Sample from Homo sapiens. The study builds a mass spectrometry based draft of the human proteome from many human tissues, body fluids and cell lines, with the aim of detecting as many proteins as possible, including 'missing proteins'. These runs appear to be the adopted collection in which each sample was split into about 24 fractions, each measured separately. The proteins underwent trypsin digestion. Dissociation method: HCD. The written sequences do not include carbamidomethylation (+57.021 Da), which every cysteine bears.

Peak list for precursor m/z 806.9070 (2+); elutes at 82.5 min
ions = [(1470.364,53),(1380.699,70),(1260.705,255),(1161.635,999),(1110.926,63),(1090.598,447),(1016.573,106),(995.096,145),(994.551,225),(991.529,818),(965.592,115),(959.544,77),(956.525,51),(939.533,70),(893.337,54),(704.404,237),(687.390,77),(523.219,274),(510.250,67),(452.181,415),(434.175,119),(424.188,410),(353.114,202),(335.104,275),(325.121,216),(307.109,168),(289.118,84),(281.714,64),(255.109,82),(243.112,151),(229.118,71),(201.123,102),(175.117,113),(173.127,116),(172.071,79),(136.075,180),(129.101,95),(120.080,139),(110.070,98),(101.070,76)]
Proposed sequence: [Acetyl]-M[Oxidation]YVAVWTPYGVLR 0.99
Elemental formula: C77H113N17O19S | Error: -7.7 ppm | Explained intensity: 68% | Cleavages seen: 6 of 12 | From protein: Coagulation factor XIII A chain (F13A1, P00488) | Species: Homo sapiens | Order taken from the database: M1-Y2, W6-T7, P8-L12
Peaks accounted for: 175.117 y1, 704.404 y6, 991.529 y8, 1090.598 y9, 1161.635 y10, 1260.705 y11, 353.114 b2, 452.181 b3, 523.219 b4, 289.118 b2-CH4SO, 335.104 b2-H2O, 434.175 b3-H2O, 325.121 a2, 424.188 a3, 136.075 immonium Y